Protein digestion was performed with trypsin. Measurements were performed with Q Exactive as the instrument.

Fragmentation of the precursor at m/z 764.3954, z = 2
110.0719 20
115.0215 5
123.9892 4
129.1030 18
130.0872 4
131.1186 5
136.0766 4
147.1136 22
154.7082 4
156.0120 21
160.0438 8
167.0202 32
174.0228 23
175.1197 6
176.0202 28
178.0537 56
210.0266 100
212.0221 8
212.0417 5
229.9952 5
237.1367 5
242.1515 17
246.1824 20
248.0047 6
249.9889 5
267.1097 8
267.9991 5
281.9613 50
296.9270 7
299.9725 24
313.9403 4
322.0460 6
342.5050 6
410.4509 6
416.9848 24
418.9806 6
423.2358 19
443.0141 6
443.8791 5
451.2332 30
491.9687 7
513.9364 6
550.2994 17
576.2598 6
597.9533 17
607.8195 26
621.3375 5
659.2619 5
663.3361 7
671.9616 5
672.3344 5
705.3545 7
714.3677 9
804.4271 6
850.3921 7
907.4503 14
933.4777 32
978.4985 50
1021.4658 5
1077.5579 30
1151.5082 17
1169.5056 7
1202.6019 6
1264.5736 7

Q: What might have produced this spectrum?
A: {"LAEHVANDSMTIVK": 0.99}

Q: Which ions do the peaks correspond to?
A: 110.0719 -> imm(H); 129.1030 -> y1-H2O; 130.0872 -> y1-NH3; 147.1136 -> y1; 246.1824 -> y2; 423.2358 -> a4; 451.2332 -> b4; 550.2994 -> b5; 576.2598 -> b11-H2O++; 607.8195 -> y11++; 621.3375 -> b6; 663.3361 -> y12-H2O++; 672.3344 -> y12++; 850.3921 -> b8; 907.4503 -> y8; 978.4985 -> y9; 1077.5579 -> y10; 1151.5082 -> b11-H2O; 1169.5056 -> b11

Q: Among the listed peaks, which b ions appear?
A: b4, b5, b6, b8 and b11.

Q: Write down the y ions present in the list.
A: y1, y2, y8, y9, y10, y11 and y12.

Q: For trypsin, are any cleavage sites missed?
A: No.